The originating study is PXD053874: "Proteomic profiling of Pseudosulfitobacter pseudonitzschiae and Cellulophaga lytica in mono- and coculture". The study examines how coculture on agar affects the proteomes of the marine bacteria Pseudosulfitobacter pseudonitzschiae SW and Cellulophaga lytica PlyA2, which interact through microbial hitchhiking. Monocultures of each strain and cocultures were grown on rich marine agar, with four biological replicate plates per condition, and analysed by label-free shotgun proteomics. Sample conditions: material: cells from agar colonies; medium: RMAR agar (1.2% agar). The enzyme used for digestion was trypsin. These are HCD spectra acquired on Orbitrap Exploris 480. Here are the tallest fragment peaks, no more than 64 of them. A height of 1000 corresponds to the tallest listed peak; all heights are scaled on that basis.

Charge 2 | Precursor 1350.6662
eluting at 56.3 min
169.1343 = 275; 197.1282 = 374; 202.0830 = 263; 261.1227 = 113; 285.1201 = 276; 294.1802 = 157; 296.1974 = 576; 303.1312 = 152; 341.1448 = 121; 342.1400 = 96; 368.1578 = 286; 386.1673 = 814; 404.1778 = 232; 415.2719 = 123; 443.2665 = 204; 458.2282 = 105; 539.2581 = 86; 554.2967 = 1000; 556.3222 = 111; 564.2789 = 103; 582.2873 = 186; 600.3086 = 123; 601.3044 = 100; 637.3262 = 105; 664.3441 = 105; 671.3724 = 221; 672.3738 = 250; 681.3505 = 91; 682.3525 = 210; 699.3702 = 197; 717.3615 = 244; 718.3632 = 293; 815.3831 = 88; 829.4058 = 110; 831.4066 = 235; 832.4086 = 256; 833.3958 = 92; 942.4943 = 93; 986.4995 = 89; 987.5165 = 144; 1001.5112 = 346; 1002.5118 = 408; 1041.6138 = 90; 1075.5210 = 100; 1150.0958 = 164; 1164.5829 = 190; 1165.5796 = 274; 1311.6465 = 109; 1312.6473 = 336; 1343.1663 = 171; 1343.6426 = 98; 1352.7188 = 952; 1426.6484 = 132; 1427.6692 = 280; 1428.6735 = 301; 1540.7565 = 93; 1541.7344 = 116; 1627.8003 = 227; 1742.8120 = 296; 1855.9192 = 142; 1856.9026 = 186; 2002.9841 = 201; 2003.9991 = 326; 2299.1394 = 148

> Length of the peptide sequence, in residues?
Peptide length = 23 residues.

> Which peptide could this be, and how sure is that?
SNTTPVVFLDSLDFYGLNYPYFK
Estimated confidence: almost certain, 99%

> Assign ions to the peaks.
- 294.18: y2
- 554.30: y4
- 717.36: y5
- 831.41: y6
- 1001.51: y8
- 1164.58: y9
- 1311.65: y10
- 202.08: b2
- 303.13: b3
- 404.18: b4
- 600.31: b6
- 699.37: b7
- 285.12: b3-H2O
- 386.17: b4-H2O
- 582.29: b6-H2O
- 681.35: b7-H2O
- 682.35: b7-NH3
- 829.41: b8-NH3
- 942.49: b9-NH3
- 671.37: a7
- 296.20: internal PVV
- 443.27: internal PVVF
- 1002.51: y8+i
- 1165.58: y9+i

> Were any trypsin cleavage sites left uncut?
No missed sites.

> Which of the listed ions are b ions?
b2, b3, b4, b6 and b7.

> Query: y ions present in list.
y2, y4, y5, y6, y8, y9 and y10.